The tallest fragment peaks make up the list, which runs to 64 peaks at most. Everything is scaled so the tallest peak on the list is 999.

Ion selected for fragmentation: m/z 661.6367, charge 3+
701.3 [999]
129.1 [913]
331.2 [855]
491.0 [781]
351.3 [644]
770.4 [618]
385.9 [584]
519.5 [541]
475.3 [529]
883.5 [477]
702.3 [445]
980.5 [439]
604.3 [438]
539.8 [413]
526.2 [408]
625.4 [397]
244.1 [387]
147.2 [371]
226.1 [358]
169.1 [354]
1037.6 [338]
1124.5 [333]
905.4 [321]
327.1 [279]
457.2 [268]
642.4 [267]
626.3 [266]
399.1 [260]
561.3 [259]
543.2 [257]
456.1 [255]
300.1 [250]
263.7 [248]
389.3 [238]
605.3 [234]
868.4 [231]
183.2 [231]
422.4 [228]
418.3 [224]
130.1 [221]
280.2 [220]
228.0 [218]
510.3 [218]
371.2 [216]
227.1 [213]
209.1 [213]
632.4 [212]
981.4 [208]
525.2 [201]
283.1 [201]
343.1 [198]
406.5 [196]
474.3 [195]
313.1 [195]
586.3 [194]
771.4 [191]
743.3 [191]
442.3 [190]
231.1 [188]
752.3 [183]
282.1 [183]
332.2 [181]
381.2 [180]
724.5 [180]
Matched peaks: y1+ +K 147.2, y3+ +PS 331.2, y4+ +S 418.3, y5+ +G 475.3, y6+ +E 604.3, y7+ +P 701.3, y7++ 351.3, y8+ +S(+79.97) 868.4, y10++ +PL 539.8, b2+ +DK 244.1, b4+ +TE 474.3, b5+ +S 561.3, b7++ +VT 381.2, b9+ +SG 905.4, y1-H2O+ 129.1, y6-H2O+ 586.3, y8-H3PO4+ 770.4, y8-H3PO4++ 385.9, y9-H3PO4++ 442.3, y11-H3PO4++ 519.5, b2-H2O+ 226.1, b3-H2O+ 327.1, b5-H2O+ 543.2, b7-H2O+ 743.3, b4-NH3+ or y5-H2O+ 457.2, y10-H3PO4++ or y9++ 491.0, y7+ 13C 702.3, y8-H3PO4+ 13C 771.4
Possible peptides:
#1 DKTESVTSGPLS(+79.97)PEGSPSK (high, 99%)
Modifications: phosphorylation on S12
Formula: C79H132N21O36P
Matched intensity: 57%
Protein: Beta-adducin (Add2, Q9QYB8)
Precursor neutral mass: 1981.888 Da
Order not fixed by the main ion series: D1-K2, T3-E4, V6-T7, S8-G9, P10-L11, P17-S18

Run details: Species of origin: Mus musculus. What were the spectra measured on? Orbitrap Fusion Lumos. Fragment tolerance: 0.5 m/z.